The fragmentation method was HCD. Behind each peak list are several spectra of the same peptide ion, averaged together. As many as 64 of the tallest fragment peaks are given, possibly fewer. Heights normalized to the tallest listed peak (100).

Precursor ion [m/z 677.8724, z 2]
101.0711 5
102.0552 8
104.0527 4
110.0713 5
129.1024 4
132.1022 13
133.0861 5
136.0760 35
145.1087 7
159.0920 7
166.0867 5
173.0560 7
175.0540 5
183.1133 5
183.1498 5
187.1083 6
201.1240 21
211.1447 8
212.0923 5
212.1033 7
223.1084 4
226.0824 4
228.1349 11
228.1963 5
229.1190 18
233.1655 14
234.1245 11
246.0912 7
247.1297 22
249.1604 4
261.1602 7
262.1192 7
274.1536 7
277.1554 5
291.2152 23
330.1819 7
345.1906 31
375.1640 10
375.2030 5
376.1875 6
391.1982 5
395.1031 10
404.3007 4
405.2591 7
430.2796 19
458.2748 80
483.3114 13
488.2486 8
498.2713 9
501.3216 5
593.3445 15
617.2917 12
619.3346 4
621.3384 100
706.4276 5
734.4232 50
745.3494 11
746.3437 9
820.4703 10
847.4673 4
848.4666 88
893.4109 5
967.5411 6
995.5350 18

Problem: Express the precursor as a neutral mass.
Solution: Evaluating 2 × (m/z − 1.00728) gives 1353.730 Da.

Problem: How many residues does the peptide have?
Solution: It contains 10 residues.

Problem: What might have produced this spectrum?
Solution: [iTRAQ4plex]-EAIYLNFLDL - 0.99

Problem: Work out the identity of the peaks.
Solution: 102.0552 = imm E, 132.1022 = y1, 136.0760 = imm Y, 145.1087 = tag ion, 228.1349 = int LN, 229.1190 = y2-H2O, 233.1655 = int FL-CO, 234.1245 = int NF-CO, 247.1297 = y2, 249.1604 = int IY-CO, 261.1602 = int FL, 262.1192 = int NF, 274.1536 = b1, 277.1554 = int IY, 345.1906 = b2, 375.2030 = int LNF, 376.1875 = int FLD, 391.1982 = int YLN, 430.2796 = a3, 458.2748 = b3, 593.3445 = a4, 621.3384 = b4, 706.4276 = a5, 734.4232 = b5, 820.4703 = a6, 848.4666 = b6, 967.5411 = a7, 995.5350 = b7

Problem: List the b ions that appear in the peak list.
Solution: b1, b2, b3, b4, b5, b6 and b7.